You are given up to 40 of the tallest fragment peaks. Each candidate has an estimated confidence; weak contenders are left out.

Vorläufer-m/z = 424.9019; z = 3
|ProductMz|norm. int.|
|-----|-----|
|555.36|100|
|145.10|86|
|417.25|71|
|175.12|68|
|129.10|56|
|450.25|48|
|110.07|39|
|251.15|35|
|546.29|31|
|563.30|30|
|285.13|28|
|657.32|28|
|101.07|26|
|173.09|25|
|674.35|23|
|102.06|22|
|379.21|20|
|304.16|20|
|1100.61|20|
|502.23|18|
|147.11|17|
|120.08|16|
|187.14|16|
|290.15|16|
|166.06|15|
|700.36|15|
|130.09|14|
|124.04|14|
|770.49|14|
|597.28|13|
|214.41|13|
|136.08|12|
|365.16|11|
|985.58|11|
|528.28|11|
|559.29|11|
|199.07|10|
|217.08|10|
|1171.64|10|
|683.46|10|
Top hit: TADTNSKPIVAR, 99%
Error: +0.4 ppm
Explained intensity: 33%
Cleavages seen: 7 of 11
Precursor neutral mass: 1271.684 Da
Order not shown by the fragments: T4-N5, P8-A11
Fragment annotation:
555.36 y(5)
145.10 a(2)
175.12 y(1)
173.09 b(2)
1100.61 y(10)
770.49 y(7)
985.58 y(9)
1171.64 y(11)
683.46 y(6)

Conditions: Species of origin: Nicotiana benthamiana. The protease used was trypsin. Fragment m/z values are singly charged equivalents where a charge could be assigned, and as recorded otherwise.